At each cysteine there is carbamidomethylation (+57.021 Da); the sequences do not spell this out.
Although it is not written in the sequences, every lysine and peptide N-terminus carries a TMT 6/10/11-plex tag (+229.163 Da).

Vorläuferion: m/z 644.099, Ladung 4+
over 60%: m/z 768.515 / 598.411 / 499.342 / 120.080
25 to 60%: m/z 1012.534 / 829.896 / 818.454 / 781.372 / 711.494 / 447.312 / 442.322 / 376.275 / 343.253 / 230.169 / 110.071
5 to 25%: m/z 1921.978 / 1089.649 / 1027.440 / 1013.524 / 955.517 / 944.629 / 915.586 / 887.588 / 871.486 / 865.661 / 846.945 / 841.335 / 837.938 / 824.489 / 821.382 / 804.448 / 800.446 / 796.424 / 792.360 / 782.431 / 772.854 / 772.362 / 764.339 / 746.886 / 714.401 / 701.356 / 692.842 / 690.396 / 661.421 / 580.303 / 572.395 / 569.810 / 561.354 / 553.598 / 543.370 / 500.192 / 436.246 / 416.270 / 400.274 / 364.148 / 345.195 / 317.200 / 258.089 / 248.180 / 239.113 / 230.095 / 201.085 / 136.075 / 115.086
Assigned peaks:
376.275  y1 +K
447.312  y2 +A
561.354  y3 +N
690.396  y4 +E
818.454  y5 +Q
955.517  y6 +H
1012.534  y7 +G
580.303  y8(2+) +F
701.356  y10(2+) +NQ
781.372  y11(2+) +C
829.896  y12(2+) +P
553.598  y12(3+)
400.274  b2 +GL
499.342  b3 +V
598.411  b4 +V
711.494  b5 +L
768.515  b6 +G
915.586  b7 +F
800.446  y5-H2O
692.842  y10-NH3(2+)
772.362  y11-H2O(2+)
772.854  y11-NH3(2+)
821.382  y12-NH3(2+)
887.588  a7
230.095  int(PC-CO)
258.089  int(PC)
500.192  int(PCNQ)
110.071  immonium H
120.080  immonium F
230.169  intact tag
Rank 1: GLVVLGFPCNQFGHQENAK
Confidence: very strong
Lower-ranked matches: none found
Modifications: only the fixed ones | Elemental formula: C110[13C]8H183N29[15N]2O31S | Theoretical neutral mass: 2572.3626 Da | Matched intensity: 69% | Bonds covered: 16 of 18 | Species: Felis catus | Neutral mass: 2572.367 Da | Order not shown by the fragments: G1-L2, N10-Q11

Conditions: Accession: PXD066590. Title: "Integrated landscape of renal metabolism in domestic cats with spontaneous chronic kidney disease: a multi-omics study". This one is from Felis catus. Digestion: trypsin. Instrument = Orbitrap Fusion Lumos.